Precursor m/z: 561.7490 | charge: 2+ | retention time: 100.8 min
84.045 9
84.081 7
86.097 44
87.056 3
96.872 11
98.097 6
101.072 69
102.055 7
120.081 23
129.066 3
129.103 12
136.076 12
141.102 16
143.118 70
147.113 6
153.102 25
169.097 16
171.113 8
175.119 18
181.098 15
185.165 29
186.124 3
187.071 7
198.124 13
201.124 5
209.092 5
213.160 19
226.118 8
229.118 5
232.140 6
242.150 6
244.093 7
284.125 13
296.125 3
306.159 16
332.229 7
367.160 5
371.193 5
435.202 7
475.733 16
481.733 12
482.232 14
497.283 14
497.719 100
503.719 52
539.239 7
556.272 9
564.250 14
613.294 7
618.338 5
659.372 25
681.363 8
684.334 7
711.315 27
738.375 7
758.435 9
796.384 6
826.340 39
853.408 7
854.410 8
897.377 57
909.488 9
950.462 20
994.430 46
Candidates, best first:
- (cam)-APADFEEMR 85%
- another sequence or form 15%
Mods: carbamidomethylation on the N-terminus | Molecular formula: C47H71N13O17S | Intensity explained: 47% | Cleavages seen: 8 of 8 | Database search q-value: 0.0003 | Measured neutral mass: 1121.483 Da
Annotated peaks:
ion	m/z
immonium E-H2O	84.05
a_1	101.07
immonium E	102.06
immonium F	120.08
b_1	129.07
int PA-CO	141.10
int PA	169.10
y_1	175.12
int AD	187.07
a_2	198.12
b_2	226.12
int PAD	284.13
y_2	306.16
y_3	435.20
y_8^2	497.72
y_4	564.25
y_5	711.32
y_6	826.34
y_7	897.38
y_8	994.43

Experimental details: Experimental condition: organism: Synechococcus; treatment: cyanophage infection. enzyme=trypsin. Setup: Q Exactive, HCD.